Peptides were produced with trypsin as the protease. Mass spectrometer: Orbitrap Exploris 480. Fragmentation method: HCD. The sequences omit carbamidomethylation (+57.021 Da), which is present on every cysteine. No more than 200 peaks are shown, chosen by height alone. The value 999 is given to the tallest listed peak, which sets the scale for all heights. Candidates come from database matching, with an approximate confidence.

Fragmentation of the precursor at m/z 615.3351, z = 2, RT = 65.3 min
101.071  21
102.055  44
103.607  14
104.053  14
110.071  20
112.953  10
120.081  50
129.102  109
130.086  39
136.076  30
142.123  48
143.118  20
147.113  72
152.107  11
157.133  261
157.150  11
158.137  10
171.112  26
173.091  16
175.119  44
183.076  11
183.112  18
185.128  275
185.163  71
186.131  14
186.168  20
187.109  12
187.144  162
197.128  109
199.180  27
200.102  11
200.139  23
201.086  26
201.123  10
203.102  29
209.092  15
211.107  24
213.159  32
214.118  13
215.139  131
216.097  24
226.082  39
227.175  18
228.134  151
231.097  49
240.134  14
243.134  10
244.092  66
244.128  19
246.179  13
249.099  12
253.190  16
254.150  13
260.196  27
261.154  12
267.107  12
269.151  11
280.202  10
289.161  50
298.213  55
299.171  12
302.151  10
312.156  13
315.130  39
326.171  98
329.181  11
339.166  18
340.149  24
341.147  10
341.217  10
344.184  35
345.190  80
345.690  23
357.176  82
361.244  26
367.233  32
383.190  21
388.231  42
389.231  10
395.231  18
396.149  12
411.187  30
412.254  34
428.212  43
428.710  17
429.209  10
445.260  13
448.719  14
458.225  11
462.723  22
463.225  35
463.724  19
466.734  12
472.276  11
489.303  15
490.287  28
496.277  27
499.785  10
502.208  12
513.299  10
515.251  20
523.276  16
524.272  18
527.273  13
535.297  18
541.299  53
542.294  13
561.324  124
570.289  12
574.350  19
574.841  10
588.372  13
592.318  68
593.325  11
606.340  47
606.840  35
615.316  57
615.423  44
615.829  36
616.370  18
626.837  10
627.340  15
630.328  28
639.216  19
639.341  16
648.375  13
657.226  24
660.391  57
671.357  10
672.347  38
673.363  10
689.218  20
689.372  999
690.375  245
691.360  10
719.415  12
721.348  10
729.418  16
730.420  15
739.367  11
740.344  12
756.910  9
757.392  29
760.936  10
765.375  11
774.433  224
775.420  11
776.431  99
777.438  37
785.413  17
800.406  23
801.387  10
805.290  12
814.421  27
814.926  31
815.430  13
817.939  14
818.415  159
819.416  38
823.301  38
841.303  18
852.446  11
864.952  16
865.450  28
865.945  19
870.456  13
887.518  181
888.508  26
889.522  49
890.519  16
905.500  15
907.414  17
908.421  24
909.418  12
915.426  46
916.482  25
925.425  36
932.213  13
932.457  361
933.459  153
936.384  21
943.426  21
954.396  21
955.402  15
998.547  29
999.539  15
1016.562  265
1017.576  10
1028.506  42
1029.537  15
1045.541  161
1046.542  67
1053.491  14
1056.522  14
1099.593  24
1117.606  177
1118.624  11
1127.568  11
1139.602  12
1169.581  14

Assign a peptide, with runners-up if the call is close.
- ALLNEPGFVNR, probability 0.99

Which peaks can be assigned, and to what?
- y1+, 175.119
- y2+, 289.161
- y3+, 388.231
- y4+, 535.297
- y5+, 592.318
- y6+, 689.372
- y6++, 345.190
- y7+, 818.415
- y8+, 932.457
- y8++, 466.734
- y9+, 1045.541
- y9++, 523.276
- b2+, 185.128
- b3+, 298.213
- b4+, 412.254
- b5+, 541.299
- y6-NH3+, 672.347
- y7-H2O+, 800.406
- y7-NH3+, 801.387
- y8-NH3+, 915.426
- y8-NH3++, 458.225
- y9-NH3+, 1028.506
- b3-H2O+, 280.202
- b4-NH3+, 395.231
- b5-NH3+, 524.272
- a2+, 157.133
- a5+, 513.299
- internal LL-CO, 199.180
- internal LN-CO, 200.139
- internal VN, 214.118
- internal NE-CO, 216.097
- internal NE-H2O, 226.082
- internal LL, 227.175
- internal LN, 228.134
- internal NE, 244.092
- internal PGF, 302.151
- internal LNE-H2O, 339.166
- internal NEP, 341.147
- internal LLN, 341.217
- internal LNE, 357.176
- imm E, 102.055
- imm F, 120.081
- a2+ M+1, 158.137
- b2+ M+1, 186.131
- y6++ M+1, 345.690
- y3+ M+1, 389.231
- y5+ M+1, 593.325
- y6+ M+1, 690.375
- y7+ M+1, 819.416
- y8+ M+1, 933.459
- y9+ M+1, 1046.542
Probably co-isolated: ITEINVAETLK/2 at m/z 615.85, with y1+ 147.113, b2+ 215.139, y2+ 260.196, y3+ 361.244, y4+ 490.287, y5+ 561.324, y6+ 660.391, y7+ 774.433, b8+ 870.456, y8+ 887.518, y9+ 1016.562, y10+ 1117.606